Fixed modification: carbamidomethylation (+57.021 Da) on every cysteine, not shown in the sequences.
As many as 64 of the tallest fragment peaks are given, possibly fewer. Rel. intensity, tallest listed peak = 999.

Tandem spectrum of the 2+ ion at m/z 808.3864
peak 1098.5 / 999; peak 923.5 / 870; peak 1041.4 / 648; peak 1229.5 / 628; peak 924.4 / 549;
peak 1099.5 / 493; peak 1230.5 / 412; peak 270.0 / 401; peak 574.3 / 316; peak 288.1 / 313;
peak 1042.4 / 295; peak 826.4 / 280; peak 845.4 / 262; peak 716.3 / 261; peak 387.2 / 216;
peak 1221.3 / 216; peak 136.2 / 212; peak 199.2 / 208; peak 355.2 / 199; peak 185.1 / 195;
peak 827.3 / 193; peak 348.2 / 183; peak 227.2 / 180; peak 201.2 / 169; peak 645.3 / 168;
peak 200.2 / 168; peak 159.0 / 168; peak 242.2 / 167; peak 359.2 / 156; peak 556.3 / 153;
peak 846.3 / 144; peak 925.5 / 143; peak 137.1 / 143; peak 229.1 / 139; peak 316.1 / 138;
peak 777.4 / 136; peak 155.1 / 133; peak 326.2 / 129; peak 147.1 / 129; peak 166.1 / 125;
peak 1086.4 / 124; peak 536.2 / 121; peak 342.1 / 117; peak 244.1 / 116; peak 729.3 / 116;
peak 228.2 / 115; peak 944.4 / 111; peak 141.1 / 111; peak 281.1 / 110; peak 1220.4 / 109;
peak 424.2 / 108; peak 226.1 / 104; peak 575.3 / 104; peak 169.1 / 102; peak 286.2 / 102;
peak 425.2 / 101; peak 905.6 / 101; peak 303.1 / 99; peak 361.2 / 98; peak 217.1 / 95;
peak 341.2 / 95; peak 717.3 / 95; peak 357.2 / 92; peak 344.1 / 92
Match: ASEVMGPVEAAPEYR[+10.0083]
Chance of being right: 99%
Molecular formula: C63[13C]6H108N14[15N]4O24S
Monoisotopic mass: 1614.7587 Da
Matched intensity: 50%
Protein: U4/U6 small nuclear ribonucleoprotein Prp31 (PRPF31, Q8WWY3)
Explained peaks: immonium Y 136.2, b2-H2O 141.1, b2 159.0, y1 185.1, b3-H2O 270.0, b3 288.1, y2 348.2, a4 359.2, b4 387.2, y4-H2O 556.3, y4 574.3, y5 645.3, y6 716.3, y6 13C 717.3, y13 2+ 729.3, y7 845.4, y7 13C 846.3, y8 944.4, y9 1041.4, y10 1098.5, y10 13C 1099.5, y11 1229.5, y11 13C 1230.5

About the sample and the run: The sample was sourced from Homo sapiens. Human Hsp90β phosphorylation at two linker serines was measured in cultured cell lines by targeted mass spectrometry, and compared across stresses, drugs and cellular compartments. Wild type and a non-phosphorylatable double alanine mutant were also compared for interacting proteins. The experiment used Orbitrap Fusion as its mass spectrometer. Expect fragment mass errors of up to 0.5 m/z.